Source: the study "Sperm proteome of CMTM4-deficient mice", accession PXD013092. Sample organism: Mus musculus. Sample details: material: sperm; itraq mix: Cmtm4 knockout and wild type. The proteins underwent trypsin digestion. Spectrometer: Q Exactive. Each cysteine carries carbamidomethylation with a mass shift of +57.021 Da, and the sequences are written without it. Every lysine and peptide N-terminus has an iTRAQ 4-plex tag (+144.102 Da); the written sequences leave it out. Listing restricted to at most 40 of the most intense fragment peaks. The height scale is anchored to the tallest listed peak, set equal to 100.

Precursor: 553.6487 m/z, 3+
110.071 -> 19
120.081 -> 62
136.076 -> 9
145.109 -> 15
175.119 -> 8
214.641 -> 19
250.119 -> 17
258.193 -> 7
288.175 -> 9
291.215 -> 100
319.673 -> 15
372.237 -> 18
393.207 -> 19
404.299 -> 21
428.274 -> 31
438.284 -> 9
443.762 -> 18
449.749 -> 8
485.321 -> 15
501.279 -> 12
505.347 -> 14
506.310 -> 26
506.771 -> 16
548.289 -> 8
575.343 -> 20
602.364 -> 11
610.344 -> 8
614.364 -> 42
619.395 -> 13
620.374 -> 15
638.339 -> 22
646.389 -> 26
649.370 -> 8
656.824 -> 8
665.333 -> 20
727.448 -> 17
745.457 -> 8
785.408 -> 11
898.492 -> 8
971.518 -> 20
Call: NLLEIEDIFHK, confident
PTMs: only the fixed ones | Molecular formula: C71[13C]6H123N17[15N]2O21 | Calculated mass: 1657.9283 Da | Precursor mass error: -2.4 ppm | Intensity explained: 51% | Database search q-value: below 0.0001 | From protein: Dynein axonemal heavy chain 2 (Dnah2, P0C6F1) | Position in protein: 458-468 | Species: Mus musculus | Measured neutral mass: 1657.924 Da | Order not fixed by the main ion series: N1-L2, E6-D7
Fragment matches: immonium H (110.07) | immonium F (120.08) | intact tag (145.11) | y2^2 (214.64) | y3^2 (288.18) | y1 (291.22) | b2 (372.24) | y2 (428.27) | b3 (485.32) | y3 (575.34) | b4 (614.36) | b5 (727.45) | b7 (971.52)